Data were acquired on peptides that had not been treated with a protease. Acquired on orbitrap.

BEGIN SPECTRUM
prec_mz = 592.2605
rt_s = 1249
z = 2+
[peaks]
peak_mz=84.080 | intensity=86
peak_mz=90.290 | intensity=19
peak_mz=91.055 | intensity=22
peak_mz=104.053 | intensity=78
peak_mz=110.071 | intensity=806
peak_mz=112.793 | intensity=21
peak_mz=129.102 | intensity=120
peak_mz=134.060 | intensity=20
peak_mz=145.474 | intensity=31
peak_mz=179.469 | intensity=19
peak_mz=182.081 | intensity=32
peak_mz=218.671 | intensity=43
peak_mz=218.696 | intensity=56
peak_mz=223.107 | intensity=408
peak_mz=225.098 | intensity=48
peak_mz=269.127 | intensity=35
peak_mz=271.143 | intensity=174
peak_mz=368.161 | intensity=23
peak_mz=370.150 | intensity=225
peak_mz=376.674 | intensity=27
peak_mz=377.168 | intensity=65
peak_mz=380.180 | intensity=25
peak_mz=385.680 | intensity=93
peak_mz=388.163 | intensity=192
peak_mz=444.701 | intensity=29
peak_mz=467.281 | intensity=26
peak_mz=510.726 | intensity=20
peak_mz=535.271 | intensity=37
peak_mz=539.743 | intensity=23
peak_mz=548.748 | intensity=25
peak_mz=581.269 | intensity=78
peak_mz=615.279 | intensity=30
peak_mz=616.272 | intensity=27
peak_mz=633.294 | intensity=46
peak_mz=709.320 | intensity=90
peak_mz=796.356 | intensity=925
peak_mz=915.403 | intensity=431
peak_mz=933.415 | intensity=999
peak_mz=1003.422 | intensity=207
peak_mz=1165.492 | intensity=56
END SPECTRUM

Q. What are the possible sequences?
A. {"SYHSQRENY": 0.99}

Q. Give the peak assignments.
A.
ion	m/z
imm. H	110.071
y1	182.081
a2	223.107
HS internal	225.098
b3-H2O	370.150
b6++	380.180
b3	388.163
b7++	444.701
y8-H2O++	539.743
y8++	548.748
y4	581.269
y5	709.320
y6	796.356
y7-H2O	915.403
y7	933.415

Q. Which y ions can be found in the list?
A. y1, y4, y5, y6, y7 and y8.

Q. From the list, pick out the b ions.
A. b3, b6 and b7.